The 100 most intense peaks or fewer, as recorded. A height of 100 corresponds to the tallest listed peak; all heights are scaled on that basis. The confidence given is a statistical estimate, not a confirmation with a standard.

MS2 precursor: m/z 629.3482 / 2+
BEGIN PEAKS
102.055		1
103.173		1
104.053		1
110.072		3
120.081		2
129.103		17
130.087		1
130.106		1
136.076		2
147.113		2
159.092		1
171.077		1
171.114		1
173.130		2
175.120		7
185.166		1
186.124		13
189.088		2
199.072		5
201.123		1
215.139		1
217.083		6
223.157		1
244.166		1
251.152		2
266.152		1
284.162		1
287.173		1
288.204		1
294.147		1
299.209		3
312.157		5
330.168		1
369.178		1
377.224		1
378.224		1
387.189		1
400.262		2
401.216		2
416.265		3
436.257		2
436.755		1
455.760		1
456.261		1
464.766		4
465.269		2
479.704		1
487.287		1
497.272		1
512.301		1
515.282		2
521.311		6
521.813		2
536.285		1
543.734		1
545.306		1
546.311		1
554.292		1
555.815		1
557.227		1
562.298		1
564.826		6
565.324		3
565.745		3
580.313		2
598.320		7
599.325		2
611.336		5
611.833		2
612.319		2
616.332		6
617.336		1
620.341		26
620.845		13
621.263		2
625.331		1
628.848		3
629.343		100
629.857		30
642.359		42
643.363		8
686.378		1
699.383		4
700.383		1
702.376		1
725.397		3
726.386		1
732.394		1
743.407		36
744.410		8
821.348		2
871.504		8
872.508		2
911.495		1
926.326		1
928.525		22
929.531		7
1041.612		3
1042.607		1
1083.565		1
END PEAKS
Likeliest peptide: ESLGKTPEQLR [0.99]
PTMs: none
Molecular formula: C53H92N16O19
Monoisotopic mass: 1256.6725 Da
Matched intensity: 77%
Backbone bonds with an ion: 10 of 10
Protein: Trigger factor (tig, Q72CE9)
Position in protein: 331-341
Organism: Nitratidesulfovibrio vulgaris
Peptide ends: one end was not made by the enzyme
Residues the ladder does not order: none
What each peak is: 102.055: a1 | 171.114: internal LG | 173.130: internal SL-CO | 175.120: y1 | 186.124: internal GK | 189.088: a2 | 199.072: b2-H2O | 201.123: internal SL | 217.083: b2 | 287.173: internal GKT | 288.204: y2 | 299.209: internal LGK | 312.157: b3-H2O | 330.168: b3 | 369.178: b4-H2O | 387.189: b4 | 416.265: y3 | 436.257: y7++ | 436.755: y7++ isotope | 455.760: y8-H2O++ | 456.261: y8-H2O++ isotope | 464.766: y8++ | 465.269: y8++ isotope | 487.287: a5 | 497.272: b5-H2O | 512.301: y9-H2O++ | 515.282: b5 | 521.311: y9++ | 521.813: y9++ isotope | 545.306: y4 | 546.311: y4 isotope | 555.815: y10-H2O++ | 564.826: y10++ | 565.324: y10++ isotope | 598.320: b6-H2O | 599.325: b6-H2O isotope | 616.332: b6 | 617.336: b6 isotope | 620.341: precursor-H2O++ | 620.845: precursor-H2O++ isotope | 625.331: y5-NH3 | 629.343: precursor++ | 642.359: y5 | 643.363: y5 isotope | 725.397: y6-H2O | 726.386: y6-NH3 | 743.407: y6 | 744.410: y6 isotope | 871.504: y7 | 872.508: y7 isotope | 911.495: y8-NH3 | 928.525: y8 | 929.531: y8 isotope | 1041.612: y9 | 1042.607: y9 isotope | 1083.565: b10

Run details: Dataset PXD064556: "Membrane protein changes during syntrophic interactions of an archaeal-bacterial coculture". Organisms in this study: Nitratidesulfovibrio vulgaris str. Hildenborough and Methanococcus maripaludis S2. Sample conditions: material: whole cells; medium: CCMA medium, anaerobic, 37 °C; time: stationary phase. Digestion enzyme: trypsin. Spectra were recorded on Orbitrap Exploris 480 using HCD fragmentation.